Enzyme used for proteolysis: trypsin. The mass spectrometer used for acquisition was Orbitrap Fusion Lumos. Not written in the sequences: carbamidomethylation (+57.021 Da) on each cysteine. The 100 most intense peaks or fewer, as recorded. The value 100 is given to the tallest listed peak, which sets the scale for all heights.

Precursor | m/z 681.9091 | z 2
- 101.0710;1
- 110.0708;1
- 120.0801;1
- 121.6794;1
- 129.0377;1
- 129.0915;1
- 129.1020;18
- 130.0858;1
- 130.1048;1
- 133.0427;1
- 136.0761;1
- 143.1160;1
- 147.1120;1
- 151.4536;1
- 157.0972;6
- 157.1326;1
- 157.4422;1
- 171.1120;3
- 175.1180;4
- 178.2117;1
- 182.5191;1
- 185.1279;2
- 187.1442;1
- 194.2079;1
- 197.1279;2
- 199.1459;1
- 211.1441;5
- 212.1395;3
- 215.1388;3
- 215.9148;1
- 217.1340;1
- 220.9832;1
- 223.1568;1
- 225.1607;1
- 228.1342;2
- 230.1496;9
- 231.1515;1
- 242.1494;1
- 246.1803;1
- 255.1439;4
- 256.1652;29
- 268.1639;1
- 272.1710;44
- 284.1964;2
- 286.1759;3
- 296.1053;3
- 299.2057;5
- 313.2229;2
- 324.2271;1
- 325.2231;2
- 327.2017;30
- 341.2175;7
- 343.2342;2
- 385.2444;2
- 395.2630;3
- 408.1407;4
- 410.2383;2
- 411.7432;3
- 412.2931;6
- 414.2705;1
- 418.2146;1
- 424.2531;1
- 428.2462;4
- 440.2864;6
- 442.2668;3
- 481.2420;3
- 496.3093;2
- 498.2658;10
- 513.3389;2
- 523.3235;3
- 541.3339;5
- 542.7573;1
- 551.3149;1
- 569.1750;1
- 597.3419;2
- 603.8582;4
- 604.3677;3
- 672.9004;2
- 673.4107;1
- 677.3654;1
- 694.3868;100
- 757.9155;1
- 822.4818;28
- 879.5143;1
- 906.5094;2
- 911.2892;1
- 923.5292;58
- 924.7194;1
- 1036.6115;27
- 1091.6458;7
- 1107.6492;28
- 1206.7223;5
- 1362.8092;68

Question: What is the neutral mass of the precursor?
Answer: 1361.804 Da. Working: subtract the proton mass 1.00728 from the m/z, then multiply by 2.

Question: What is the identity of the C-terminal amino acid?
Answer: Residue: arginine (R).

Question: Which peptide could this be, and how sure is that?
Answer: GVVALTKPVPEPR
ID confidence: 99%

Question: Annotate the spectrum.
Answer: [(175.1180, "y1 +R"), (272.1710, "y2 +P"), (498.2658, "y4 +PE"), (694.3868, "y6 +PV"), (822.4818, "y7 +K"), (411.7432, "y7^2+"), (923.5292, "y8 +T"), (1036.6115, "y9 +L"), (1107.6492, "y10 +A"), (1206.7223, "y11 +V"), (603.8582, "y11^2+"), (157.0972, "b2 +GV"), (256.1652, "b3 +V"), (327.2017, "b4 +A"), (440.2864, "b5 +L"), (541.3339, "b6 +T"), (1091.6458, "b11"), (255.1439, "y2-17"), (481.2420, "y4-17"), (677.3654, "y6-17"), (906.5094, "y8-17"), (523.3235, "b6-18"), (129.1020, "a2"), (299.2057, "a4"), (412.2931, "a5"), (513.3389, "a6"), (672.9004, "prec-18^2+"), (1362.8092, "prec"), (143.1160, "internal-VA-28"), (157.1326, "internal-AL-28"), (171.1120, "internal-VA"), (185.1279, "internal-AL"), (187.1442, "internal-LT-28"), (197.1279, "internal-PV"), (199.1459, "internal-VV"), (212.1395, "internal-TK-18"), (215.1388, "internal-LT"), (230.1496, "internal-TK"), (268.1639, "internal-ALT-18"), (284.1964, "internal-VAL"), (286.1759, "internal-ALT"), (325.2231, "internal-KPV"), (343.2342, "internal-LTK"), (385.2444, "internal-VALT"), (414.2705, "internal-ALTK"), (130.1048, "a2 iso1"), (231.1515, "internal-TK iso1")]

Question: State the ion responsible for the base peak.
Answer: The identity of the m/z 694.3868 peak is y6: the last 6 residues (PVPEPR), charge 1+.

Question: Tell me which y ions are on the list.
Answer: y1, y2, y4, y6, y7, y8, y9, y10 and y11.

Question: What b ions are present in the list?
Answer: b2, b3, b4, b5, b6 and b11.